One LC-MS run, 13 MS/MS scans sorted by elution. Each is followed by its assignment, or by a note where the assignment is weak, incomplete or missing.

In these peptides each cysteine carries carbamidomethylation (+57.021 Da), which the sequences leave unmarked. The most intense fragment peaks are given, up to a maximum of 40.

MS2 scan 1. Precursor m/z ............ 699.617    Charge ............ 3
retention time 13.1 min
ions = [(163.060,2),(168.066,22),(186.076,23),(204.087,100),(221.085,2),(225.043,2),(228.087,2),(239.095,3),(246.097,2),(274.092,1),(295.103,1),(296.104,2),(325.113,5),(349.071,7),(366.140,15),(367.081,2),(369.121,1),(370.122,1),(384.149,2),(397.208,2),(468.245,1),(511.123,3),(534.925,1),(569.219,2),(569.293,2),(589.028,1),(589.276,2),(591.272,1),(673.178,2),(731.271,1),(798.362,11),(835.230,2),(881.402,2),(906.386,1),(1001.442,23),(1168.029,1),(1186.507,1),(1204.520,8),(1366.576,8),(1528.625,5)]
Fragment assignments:
397.208 → y3
468.245 → y4
569.293 → y5
384.149 → b4-H2O
168.066 → oxonium HexNAc-2H2O
186.076 → oxonium HexNAc-H2O
204.087 → oxonium HexNAc
366.140 → oxonium HexHexNAc
798.362 → Y0
1001.442 → Y1
1204.520 → Y2
1366.576 → Y3
1528.625 → Y4
Sequence: N(+1298.48)DTASYK
Reliability: 0.90
Other possibilities: nothing close
Modified residues: an N-glycan of composition HexNAc4Hex3 on N1
Chemical formula: C83H133N13O49
Calculated mass: 2095.8315 Da
Bonds covered: 3 of 6
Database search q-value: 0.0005

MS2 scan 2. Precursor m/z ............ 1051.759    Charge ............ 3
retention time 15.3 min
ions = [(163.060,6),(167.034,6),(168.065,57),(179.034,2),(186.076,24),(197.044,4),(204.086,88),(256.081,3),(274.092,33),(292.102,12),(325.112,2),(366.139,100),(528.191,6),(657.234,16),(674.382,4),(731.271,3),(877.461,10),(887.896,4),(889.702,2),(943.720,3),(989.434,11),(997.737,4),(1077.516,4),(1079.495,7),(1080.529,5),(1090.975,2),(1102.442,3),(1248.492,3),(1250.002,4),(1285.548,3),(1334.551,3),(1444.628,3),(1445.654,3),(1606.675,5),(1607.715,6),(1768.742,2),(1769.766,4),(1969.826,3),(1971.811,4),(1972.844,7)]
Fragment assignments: nothing assigned
Sequence: unassigned

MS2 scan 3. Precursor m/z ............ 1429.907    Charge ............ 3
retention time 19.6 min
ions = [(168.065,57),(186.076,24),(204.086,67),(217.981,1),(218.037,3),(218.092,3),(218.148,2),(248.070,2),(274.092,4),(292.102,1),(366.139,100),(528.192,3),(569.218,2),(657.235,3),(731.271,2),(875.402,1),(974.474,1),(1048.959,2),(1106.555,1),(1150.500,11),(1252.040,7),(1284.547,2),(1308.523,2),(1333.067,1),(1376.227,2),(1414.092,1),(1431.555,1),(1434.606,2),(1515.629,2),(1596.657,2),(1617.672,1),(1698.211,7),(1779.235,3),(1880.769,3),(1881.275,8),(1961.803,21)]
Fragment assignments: nothing assigned
Sequence: no peptide assigned

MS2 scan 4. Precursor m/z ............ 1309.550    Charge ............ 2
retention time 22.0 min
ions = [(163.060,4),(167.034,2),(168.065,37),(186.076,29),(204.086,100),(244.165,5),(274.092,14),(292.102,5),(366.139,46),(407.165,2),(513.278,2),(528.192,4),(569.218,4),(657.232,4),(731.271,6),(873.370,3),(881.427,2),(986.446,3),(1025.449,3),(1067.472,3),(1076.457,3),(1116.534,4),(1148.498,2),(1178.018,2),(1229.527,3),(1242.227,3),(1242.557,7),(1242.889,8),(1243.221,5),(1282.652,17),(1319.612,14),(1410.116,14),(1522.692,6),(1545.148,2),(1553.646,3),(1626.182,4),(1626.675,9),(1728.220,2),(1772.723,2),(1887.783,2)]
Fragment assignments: nothing assigned
Sequence: no reliable match

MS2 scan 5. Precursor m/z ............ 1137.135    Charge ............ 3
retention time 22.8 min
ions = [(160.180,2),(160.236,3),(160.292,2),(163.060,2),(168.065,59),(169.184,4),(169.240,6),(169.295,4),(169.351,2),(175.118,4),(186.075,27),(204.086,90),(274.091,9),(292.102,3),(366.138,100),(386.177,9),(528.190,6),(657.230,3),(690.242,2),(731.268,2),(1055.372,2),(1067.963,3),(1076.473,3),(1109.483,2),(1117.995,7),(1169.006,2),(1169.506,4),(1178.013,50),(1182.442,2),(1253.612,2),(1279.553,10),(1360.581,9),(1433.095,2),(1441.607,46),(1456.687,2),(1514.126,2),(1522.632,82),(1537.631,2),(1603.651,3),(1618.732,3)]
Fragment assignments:
175.118 → y1
386.177 → b3
1182.442 → b10
1537.631 → b13
168.065 → oxonium HexNAc-2H2O
186.075 → oxonium HexNAc-H2O
204.086 → oxonium HexNAc
366.138 → oxonium HexHexNAc
528.190 → oxonium Hex2HexNAc
1076.473 → Y0^2+
1178.013 → Y1^2+
1279.553 → Y2^2+
1360.581 → Y3^2+
1441.607 → Y4^2+
1522.632 → Y5^2+
Sequence: RNDAGSYECEIQNPASANR plus an N-glycan near 1257 Da; its composition is open
Reliability: 0.90
Other possibilities: nothing close

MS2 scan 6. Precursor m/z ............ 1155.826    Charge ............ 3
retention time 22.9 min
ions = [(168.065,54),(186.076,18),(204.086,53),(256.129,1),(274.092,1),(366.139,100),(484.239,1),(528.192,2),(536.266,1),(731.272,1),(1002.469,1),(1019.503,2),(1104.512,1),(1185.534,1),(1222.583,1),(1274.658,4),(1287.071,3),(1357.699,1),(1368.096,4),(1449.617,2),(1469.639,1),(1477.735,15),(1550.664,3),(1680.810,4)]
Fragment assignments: nothing assigned
Sequence: unidentified

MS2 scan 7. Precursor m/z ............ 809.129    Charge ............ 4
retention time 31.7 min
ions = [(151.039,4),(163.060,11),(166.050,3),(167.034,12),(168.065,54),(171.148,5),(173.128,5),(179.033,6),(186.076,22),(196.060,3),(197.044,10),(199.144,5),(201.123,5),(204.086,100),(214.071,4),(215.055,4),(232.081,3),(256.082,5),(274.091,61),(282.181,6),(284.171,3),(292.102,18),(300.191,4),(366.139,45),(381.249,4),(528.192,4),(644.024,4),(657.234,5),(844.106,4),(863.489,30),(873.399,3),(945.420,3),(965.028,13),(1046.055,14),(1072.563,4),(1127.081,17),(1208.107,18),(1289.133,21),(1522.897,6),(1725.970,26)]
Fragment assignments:
284.171 → y2
199.144 → b2
300.191 → b3
282.181 → b3-H2O
381.249 → b4-H2O
171.148 → a2
168.065 → oxonium HexNAc-2H2O
186.076 → oxonium HexNAc-H2O
204.086 → oxonium HexNAc
274.091 → oxonium NeuAc-H2O
292.102 → oxonium NeuAc
366.139 → oxonium HexHexNAc
528.192 → oxonium Hex2HexNAc
657.234 → oxonium HexHexNAcNeuAc
863.489 → Y1^2+
965.028 → Y2^2+
1046.055 → Y3^2+
1127.081 → Y4^2+
1208.107 → Y5^2+
1522.897 → Y0
1725.970 → Y1
173.128 → int(VT-CO)
201.123 → int(VT)
Sequence: VVTVAALGTN(+1710.60)ISIHK
Reliability: 0.90
Other possibilities: nothing close
Modified residues: an N-glycan of composition HexNAc3Hex5NeuAc1 on N10
Chemical formula: C133H225N23O68
Calculated mass: 3232.4855 Da
Bonds covered: 3 of 14
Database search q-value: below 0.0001

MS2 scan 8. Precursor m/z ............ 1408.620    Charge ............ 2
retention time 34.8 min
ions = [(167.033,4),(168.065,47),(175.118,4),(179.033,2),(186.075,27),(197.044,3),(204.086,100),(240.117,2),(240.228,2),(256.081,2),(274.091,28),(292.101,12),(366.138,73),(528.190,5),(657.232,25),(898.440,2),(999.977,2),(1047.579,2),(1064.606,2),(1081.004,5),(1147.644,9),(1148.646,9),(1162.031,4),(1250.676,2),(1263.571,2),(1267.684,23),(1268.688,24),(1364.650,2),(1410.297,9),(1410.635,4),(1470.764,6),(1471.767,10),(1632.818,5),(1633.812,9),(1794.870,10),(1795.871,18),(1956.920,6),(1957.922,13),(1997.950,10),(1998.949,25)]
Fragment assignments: nothing assigned
Sequence: no confident match

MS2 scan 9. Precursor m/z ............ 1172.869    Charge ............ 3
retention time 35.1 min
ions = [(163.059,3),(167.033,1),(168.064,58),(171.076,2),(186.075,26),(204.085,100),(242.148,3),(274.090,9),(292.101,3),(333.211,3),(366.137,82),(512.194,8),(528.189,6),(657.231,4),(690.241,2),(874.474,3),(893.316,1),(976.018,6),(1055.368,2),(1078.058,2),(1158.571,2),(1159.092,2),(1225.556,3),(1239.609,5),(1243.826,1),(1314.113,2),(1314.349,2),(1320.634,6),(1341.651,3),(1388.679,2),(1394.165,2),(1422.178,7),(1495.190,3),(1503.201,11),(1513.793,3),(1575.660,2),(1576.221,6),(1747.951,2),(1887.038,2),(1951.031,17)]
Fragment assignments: nothing assigned
Sequence: no confident match

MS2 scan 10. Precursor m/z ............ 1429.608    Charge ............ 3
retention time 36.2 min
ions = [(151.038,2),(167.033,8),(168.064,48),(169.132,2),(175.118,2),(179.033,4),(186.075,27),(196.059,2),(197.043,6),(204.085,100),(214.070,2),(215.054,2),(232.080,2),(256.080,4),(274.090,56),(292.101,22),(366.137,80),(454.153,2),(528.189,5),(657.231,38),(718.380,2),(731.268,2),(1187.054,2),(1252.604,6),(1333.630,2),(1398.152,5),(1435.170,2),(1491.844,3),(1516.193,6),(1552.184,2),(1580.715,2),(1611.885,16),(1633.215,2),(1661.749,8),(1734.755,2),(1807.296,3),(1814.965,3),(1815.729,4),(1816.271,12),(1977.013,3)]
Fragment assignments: nothing assigned
Sequence: no reliable match

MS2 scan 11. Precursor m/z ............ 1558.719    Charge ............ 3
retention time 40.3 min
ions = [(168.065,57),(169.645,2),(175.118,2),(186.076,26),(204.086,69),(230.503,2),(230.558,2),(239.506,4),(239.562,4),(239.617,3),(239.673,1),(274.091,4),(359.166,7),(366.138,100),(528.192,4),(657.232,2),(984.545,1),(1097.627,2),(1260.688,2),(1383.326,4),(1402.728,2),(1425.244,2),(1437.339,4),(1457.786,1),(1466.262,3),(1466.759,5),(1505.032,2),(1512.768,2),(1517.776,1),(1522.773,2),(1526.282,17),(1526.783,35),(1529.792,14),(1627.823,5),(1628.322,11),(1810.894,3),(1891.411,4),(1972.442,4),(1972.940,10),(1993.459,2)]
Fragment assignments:
175.118 → y1
359.166 → b3
984.545 → b9
1097.627 → b10
1260.688 → b11
1529.792 → b14
1512.768 → b14-NH3
168.065 → oxonium HexNAc-2H2O
186.076 → oxonium HexNAc-H2O
204.086 → oxonium HexNAc
366.138 → oxonium HexHexNAc
528.192 → oxonium Hex2HexNAc
1526.282 → Y1^2+
1627.823 → Y2^2+
1526.783 → Y1^2+ isotope
1628.322 → Y2^2+ isotope
Sequence: RSDSVILNVLYGPDAPTISPLNTSYR plus an N-glycan near 1826 Da; its composition is open
Reliability: 0.90
Other possibilities: nothing close

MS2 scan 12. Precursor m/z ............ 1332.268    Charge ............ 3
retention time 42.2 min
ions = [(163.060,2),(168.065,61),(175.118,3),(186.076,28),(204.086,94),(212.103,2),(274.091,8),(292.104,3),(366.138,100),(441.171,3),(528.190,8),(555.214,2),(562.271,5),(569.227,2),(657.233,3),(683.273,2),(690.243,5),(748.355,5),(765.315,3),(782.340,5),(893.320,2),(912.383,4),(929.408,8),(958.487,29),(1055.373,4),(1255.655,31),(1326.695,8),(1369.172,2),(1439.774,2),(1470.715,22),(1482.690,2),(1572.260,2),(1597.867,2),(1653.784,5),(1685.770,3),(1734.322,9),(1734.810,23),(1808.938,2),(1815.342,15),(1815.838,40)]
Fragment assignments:
175.118 → y1
562.271 → y5
748.355 → y6
958.487 → y8
1255.655 → y11
1326.695 → y12
1439.774 → y13
1808.938 → y17
212.103 → b2
555.214 → b5
683.273 → b6
782.340 → b7
929.408 → b8
1482.690 → b14
765.315 → b7-NH3
912.383 → b8-NH3
168.065 → oxonium HexNAc-2H2O
186.076 → oxonium HexNAc-H2O
204.086 → oxonium HexNAc
366.138 → oxonium HexHexNAc
528.190 → oxonium Hex2HexNAc
1369.172 → Y0^2+
1470.715 → Y1^2+
1572.260 → Y2^2+
1815.342 → Y5^2+
441.171 → int(PNND)
569.227 → int(PNNDQ)
1815.838 → Y5^2+ isotope
Sequence: NPNNDQVFPNGTLAPSIPIWGGSWR carrying about 1257 Da of N-glycan of unsettled composition
Reliability: 0.90
Other possibilities: nothing close

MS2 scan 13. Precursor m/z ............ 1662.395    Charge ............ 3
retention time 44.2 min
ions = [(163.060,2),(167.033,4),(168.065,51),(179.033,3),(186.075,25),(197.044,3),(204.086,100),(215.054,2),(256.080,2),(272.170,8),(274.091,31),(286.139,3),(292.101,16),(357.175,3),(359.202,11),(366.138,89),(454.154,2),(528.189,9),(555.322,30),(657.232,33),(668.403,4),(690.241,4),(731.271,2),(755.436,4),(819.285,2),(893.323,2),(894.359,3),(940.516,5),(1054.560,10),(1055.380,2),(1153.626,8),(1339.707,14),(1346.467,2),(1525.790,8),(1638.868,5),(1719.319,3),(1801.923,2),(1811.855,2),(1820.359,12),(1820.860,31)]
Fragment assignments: nothing assigned
Sequence: unknown

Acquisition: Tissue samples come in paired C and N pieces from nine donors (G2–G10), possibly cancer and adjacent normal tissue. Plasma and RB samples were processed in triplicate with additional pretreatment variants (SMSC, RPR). Protein cleavage by trypsin. Fragmentation method: HCD.